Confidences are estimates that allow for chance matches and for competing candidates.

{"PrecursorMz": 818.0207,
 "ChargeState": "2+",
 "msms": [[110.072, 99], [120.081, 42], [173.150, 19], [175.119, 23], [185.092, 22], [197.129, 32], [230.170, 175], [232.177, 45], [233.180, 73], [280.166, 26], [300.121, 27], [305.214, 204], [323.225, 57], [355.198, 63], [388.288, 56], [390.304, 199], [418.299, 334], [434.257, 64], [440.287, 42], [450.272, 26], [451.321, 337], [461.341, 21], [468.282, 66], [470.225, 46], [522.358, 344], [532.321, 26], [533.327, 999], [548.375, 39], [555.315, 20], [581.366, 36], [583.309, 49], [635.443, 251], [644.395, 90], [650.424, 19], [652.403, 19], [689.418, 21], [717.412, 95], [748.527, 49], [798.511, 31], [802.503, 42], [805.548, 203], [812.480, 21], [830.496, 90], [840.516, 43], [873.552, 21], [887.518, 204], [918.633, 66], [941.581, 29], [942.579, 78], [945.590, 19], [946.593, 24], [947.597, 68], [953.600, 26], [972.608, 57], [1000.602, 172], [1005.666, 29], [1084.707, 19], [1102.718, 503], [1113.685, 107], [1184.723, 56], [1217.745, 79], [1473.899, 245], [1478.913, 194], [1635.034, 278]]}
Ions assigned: 185.092: internal-PS; 300.121: internal-DPS; 305.214: intact tag; 355.198: internal-PSLG; 390.304: a1; 418.299: b1; 451.321: y1; 468.282: internal-PSLGI; 522.358: y2; 533.327: b2; 581.366: internal-PSLGII; 635.443: y3; 689.418: a4; 717.412: b4; 748.527: y4; 802.503: a5; 805.548: y5; 812.480: b5-18; 830.496: b5; 887.518: b6; 918.633: y6; 972.608: a7; 1000.602: b7; 1005.666: y7; 1084.707: y8-18; 1102.718: y8; 1113.685: b8; 1184.723: b9; 1217.745: y9; 1635.034: p
Possible peptides:
  [+304.2071]-IDPSLGIIAK[+304.2071] [99%]
Chemical formula: C63[13C]14H133N13[15N]4O20; Calculated monoisotopic mass: 1634.0264 Da; Precursor mass error: +0.3 ppm; Cleavages seen: 9 of 9; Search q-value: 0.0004; Species: Homo sapiens; Residues whose order the peaks leave open: none

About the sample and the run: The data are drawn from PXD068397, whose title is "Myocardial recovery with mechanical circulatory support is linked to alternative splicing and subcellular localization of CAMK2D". Sample species: Homo sapiens. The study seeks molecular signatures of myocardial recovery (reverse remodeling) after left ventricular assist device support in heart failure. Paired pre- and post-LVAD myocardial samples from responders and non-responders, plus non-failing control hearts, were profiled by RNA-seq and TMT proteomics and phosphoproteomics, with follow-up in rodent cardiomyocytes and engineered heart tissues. Cleavage enzyme: trypsin. Instrument of acquisition: Q Exactive HF-X. The peak lists were processed by MaxQuant, which moves fragments of known charge to their 1+ m/z.